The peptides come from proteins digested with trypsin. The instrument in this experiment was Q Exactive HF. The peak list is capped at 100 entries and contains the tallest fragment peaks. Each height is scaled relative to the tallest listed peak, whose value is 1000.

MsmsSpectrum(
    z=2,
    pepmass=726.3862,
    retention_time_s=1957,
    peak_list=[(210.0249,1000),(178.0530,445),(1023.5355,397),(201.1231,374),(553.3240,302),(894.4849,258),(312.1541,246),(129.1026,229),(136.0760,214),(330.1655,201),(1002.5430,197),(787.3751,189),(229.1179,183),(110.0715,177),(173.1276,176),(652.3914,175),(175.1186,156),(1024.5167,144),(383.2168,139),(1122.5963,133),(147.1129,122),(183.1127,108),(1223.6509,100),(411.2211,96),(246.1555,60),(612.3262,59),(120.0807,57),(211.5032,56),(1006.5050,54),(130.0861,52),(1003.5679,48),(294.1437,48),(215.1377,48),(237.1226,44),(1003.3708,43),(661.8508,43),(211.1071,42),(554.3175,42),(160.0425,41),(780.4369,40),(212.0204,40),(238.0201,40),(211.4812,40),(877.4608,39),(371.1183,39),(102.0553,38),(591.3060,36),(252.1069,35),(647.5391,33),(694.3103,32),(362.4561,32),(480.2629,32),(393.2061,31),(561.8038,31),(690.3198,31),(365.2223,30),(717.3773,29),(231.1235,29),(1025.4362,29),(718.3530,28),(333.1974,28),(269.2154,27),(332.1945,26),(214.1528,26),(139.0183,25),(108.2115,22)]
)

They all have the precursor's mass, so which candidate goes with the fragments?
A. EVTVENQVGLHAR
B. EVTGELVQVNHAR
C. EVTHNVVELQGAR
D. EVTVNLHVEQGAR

Choice A, EVTVENQVGLHAR. How many b and y ions match? 15 for A, 10 for B, 9 for C and 10 for D.

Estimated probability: 99%
Peaks accounted for:
m/z 1023.54: y9
m/z 201.12: a2
m/z 553.32: y5
m/z 894.48: y8
m/z 312.15: b3-18
m/z 330.17: b3
m/z 229.12: b2
m/z 110.07: H immonium
m/z 652.39: y6
m/z 175.12: y1
m/z 383.22: y3
m/z 1122.60: y10
m/z 1223.65: y11
m/z 411.22: b4-18
m/z 246.16: y2
m/z 612.33: y11^2
m/z 1006.51: y9-17
m/z 661.85: y12^2
m/z 211.11: b2-18
m/z 780.44: y7
m/z 877.46: y8-17
m/z 102.06: a1
m/z 561.80: y10^2
m/z 717.38: p-18^2